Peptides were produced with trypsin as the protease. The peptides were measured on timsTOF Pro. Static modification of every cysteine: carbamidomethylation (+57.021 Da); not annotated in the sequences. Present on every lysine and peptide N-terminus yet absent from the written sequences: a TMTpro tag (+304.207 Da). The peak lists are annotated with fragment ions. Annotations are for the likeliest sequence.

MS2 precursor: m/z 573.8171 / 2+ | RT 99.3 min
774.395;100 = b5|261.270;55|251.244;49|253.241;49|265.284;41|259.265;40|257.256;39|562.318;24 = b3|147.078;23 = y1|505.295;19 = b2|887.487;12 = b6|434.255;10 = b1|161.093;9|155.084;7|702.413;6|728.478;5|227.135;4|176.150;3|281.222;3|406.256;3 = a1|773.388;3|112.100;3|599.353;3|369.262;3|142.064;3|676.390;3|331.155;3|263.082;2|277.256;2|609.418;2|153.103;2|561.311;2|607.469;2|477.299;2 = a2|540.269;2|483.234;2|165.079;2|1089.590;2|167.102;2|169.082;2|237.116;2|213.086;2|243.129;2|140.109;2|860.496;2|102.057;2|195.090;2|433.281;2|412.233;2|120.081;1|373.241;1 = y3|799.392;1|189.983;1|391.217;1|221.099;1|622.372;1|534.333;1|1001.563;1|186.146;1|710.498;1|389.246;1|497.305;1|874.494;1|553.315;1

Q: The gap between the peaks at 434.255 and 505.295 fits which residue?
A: For a gap of 71.040, the match is alanine (A), with residue mass 71.037.

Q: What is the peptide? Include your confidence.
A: EAGPDLLQ
Posterior probability: 95%
Lower-ranked matches: -

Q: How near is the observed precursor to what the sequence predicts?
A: The theoretical m/z is 573.8199, which gives an error of -4.9 ppm.

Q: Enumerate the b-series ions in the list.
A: b1, b2, b3, b5 and b6.

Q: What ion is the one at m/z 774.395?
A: m/z: 774.395 | Ion: b5 | Description: the first 5 residues (EAGPD), charge 1+

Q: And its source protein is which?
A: Heterogeneous nuclear ribonucleoprotein Q (H671_4g13231, A0A061I130), residues 561 to 568.